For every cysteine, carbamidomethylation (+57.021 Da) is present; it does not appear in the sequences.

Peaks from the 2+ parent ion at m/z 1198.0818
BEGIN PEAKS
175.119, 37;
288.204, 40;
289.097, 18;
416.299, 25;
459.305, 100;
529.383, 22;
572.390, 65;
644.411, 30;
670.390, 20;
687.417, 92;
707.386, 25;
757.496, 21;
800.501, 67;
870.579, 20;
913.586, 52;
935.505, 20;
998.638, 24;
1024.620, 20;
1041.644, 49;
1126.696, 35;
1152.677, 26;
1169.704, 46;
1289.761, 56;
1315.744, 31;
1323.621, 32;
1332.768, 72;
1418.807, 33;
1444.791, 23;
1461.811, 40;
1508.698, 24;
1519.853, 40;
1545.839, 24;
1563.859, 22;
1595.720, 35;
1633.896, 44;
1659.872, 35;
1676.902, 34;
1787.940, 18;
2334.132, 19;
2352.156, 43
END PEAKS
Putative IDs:
* AETECQNTEYQQLLDIK(carb)IR - fairly confident, 90%
Modified residues: carbamylation on K17
Chemical formula: C100H163N29O37S
Peaks accounted for: 459.305: y3, 687.417: y5, 1332.768: y10, 800.501: y6, 572.390: y4, 913.586: y7, 1041.644: y8, 1169.704: y9, 288.204: y2, 1461.811: y11, 175.119: y1, 1659.872: y13-NH3, 1676.902: y13, 1315.744: y10-NH3, 1152.677: y9-NH3, 1545.839: y12-NH3, 1444.791: y11-NH3, 670.390: y5-NH3, 1024.620: y8-NH3, 289.097: CQ internal, 1787.940: y14-NH3

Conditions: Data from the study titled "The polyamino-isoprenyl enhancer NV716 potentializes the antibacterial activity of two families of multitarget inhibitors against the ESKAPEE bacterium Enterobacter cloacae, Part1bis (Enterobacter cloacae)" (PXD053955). The sample under study is from Enterobacter cloacae. Conditions of this sample: strain: ATCC 23355; material: cell lysate; extract: streptavidin enrichment of click-labelled proteins. Enzyme used for proteolysis: trypsin. Acquisition was done on Q Exactive Plus. Fragment peaks have been charge-reduced to 1+ wherever their charge could be determined.